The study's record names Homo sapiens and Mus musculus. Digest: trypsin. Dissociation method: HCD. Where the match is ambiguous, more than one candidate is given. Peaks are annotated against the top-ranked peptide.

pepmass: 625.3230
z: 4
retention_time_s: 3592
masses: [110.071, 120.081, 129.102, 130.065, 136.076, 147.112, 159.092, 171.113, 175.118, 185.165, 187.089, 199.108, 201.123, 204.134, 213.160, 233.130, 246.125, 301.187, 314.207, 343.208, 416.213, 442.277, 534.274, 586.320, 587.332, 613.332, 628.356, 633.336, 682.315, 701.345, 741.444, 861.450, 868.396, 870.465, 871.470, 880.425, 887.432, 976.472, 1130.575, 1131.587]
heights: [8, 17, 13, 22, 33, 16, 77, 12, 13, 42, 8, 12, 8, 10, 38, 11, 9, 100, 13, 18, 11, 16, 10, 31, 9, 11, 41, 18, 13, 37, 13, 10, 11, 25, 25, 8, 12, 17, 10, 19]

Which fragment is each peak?
m/z 147.112: y1
m/z 204.134: y2
m/z 301.187: y3
m/z 416.213: y4
m/z 586.320: y6
m/z 701.345: y7
m/z 887.432: y8
m/z 880.425: y16 2+
m/z 213.160: b2
m/z 314.207: b3
m/z 129.102: y1-H2O
m/z 185.165: a2
m/z 171.113: int GL
m/z 199.108: int TP
m/z 201.123: int SI
m/z 159.092: imm W

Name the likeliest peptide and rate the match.
VLTPTQVMNRPSSISWDGLDPGK
Assignment confidence: 0.99
Likely co-fragmented peptide: RVIEDLSGPYIWVPAR, 3+, precursor 624.34. Ions: y1 175.118, y3 343.208, y4 442.277, b5 613.332, y5 628.356, y6 741.444, b8 870.465